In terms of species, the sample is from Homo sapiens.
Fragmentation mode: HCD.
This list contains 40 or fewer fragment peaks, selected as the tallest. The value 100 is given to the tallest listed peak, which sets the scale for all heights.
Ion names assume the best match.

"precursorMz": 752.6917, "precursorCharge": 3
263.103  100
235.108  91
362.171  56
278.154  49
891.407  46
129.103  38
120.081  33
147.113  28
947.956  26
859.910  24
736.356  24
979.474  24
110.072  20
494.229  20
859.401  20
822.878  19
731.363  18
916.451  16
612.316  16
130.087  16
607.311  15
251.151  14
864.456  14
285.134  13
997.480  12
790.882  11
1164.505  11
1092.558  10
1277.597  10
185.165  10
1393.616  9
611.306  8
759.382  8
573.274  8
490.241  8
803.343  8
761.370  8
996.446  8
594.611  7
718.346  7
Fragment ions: y1 +K (147.113), y2 +M (278.154), y4 +SE (494.229), y5 +I (607.311), y6 +E (736.356), y7 +K (864.456), y8 +D (979.474), y8++ (490.241), y9 +I (1092.558), y10++ +E (611.306), y13++ +FM(ox)E (822.878), y14++ +H (891.407), y15++ +I (947.956), y16++ +V (997.480), b2 +DF (263.103), b3 +V (362.171), b5 +IH (612.316), b6 +F (759.382), b9 +M(ox)EE (1164.505), b10 +I (1277.597), y1-H2O (129.103), y1-NH3 (130.087), y6-H2O (718.346), y13-CH4SO++ (790.882), a2 (235.108), prec-CH4SO+++ (731.363), internal IH (251.151), internal HF (285.134), H immonium (110.072), F immonium (120.081)
Sequences that fit:
1) DFVIHFM(ox)EEIDKEISEMK	99%
Calculated monoisotopic mass: 2255.0490 Da
Mass error: +1.9 ppm
From protein: Actin-related protein 2/3 complex subunit 4 (ARPC4, P59998)
Order not fixed by the main ion series: D1-F2, M7-E8, S15-E16